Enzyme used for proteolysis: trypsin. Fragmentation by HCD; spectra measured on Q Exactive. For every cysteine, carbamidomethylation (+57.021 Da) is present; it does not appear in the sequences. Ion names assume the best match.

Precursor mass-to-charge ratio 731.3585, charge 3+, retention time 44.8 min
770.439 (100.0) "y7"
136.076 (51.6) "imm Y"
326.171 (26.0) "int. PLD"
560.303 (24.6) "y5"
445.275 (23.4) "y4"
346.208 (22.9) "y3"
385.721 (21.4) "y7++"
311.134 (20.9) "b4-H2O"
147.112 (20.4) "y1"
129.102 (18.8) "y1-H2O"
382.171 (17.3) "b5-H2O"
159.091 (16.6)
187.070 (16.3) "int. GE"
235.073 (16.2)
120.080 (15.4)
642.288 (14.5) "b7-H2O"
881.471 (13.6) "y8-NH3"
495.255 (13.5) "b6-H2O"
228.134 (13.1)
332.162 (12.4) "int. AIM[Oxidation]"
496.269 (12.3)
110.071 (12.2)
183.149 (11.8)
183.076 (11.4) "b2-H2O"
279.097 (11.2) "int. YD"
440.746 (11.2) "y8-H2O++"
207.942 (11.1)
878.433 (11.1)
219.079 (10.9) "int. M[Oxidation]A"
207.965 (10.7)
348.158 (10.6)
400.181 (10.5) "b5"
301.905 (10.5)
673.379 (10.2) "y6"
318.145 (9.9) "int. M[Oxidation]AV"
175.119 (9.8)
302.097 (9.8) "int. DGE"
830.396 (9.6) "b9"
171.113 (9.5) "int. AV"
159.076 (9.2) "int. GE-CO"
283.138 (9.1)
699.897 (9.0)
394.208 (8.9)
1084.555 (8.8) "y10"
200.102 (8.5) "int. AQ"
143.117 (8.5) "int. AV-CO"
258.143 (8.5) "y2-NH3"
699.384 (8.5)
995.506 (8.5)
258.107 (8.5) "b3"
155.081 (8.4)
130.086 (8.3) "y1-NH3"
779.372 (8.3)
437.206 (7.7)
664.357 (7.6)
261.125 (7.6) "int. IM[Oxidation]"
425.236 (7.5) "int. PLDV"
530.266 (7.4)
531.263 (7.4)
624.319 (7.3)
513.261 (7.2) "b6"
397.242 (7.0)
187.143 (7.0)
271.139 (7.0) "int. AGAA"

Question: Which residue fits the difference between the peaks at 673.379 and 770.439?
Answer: Spacing 97.060 -> proline (P), residue mass 97.053.

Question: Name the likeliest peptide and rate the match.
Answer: {"EAGAAIM[Oxidation]AVYDGEQPLDVAQK": "99%"}